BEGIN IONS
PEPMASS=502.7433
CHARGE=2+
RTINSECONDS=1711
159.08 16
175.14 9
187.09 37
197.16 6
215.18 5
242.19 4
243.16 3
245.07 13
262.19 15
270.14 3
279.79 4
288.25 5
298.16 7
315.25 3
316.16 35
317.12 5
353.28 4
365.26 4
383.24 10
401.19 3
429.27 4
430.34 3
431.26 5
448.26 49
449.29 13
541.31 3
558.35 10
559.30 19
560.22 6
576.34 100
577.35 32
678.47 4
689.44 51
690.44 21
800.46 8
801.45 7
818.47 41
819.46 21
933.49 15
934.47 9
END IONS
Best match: ADEIQWSR - 99%
Mods: none | Theoretical neutral mass: 1003.4723 Da | Intensity explained: 86% | Measured neutral mass: 1003.472 Da | Stretches of unproven order: none
Peak assignments: y4 at 576.34, y5 at 689.44, y3 at 448.26, y6 at 818.47, b2 at 187.09, b3 at 316.16, y4+i at 577.35, y5+i at 690.44, y6+i at 819.46, y4-NH3 at 559.30, y7 at 933.49, y2 at 262.19, y3+i at 449.29, y2-NH3 at 245.07, y4-H2O at 558.35, y1 at 175.14, y7+i at 934.47, y6-H2O at 800.46, b3-H2O at 298.16, y4-NH3+i at 560.22, a3 at 288.25, y3-NH3 at 431.26, b4 at 429.27

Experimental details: The sample: organism: enrichment culture (Acetobacterium wieringae and Comamonas sp.); material: cells; medium: H2/bicarbonate minimal medium; treatment: no isoprene; time: 10 days. Digest: trypsin. MS2 spectra: HCD, acquired on Orbitrap Fusion Lumos. Fragment m/z values are accurate only to about 0.5.